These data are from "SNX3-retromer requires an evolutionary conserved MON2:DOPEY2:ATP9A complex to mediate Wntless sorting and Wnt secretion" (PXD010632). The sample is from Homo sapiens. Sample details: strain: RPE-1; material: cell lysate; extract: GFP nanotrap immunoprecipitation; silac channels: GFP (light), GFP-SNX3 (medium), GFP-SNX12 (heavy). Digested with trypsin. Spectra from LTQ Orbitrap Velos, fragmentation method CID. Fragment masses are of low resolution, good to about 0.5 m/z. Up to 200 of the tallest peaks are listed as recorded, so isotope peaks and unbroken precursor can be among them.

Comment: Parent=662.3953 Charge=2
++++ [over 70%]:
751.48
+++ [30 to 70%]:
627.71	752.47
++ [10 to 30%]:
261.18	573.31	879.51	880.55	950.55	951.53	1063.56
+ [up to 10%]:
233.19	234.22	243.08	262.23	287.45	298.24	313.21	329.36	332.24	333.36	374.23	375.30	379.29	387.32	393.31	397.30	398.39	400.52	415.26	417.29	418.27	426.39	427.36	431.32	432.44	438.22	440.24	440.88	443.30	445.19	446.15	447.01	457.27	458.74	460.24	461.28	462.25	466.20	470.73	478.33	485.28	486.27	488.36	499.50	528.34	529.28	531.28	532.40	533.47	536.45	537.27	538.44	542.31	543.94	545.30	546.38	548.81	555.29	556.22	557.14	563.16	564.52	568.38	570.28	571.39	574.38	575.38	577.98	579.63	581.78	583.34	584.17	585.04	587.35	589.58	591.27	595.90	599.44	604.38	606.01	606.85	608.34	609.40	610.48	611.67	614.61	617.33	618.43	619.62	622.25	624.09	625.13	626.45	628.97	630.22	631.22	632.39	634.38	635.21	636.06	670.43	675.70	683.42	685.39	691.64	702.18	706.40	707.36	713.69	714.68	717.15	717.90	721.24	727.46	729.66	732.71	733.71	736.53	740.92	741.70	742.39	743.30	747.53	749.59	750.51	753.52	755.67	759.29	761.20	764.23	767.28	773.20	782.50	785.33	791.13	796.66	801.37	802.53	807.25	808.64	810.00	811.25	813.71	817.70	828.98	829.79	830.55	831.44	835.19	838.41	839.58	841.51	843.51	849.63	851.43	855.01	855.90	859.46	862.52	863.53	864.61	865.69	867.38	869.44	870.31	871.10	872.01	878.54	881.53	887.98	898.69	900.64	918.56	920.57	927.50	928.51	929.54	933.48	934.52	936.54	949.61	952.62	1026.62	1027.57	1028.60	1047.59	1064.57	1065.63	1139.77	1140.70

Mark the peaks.
233.19 a2, 261.18 b2, 298.24 y2, 374.23 b3, 375.30 b3 M+1, 397.30 y3, 398.39 y3 M+1, 417.29 a4, 445.19 b4, 446.15 b4 M+1, 532.40 y9²⁺, 545.30 a5, 556.22 b5-NH3, 573.31 b5, 574.38 b5 M+1, 583.34 y4, 584.17 y4 M+1, 606.01 y10²⁺, 751.48 y6, 752.47 y6 M+1, 879.51 y7, 880.55 y7 M+1, 927.50 b8, 950.55 y8, 951.53 y8 M+1, 1063.56 y9, 1064.57 y9 M+1

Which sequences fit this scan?
1) IFIAQPAWVLR(+10) [firm]

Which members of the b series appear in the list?
b2, b3, b4, b5 and b8.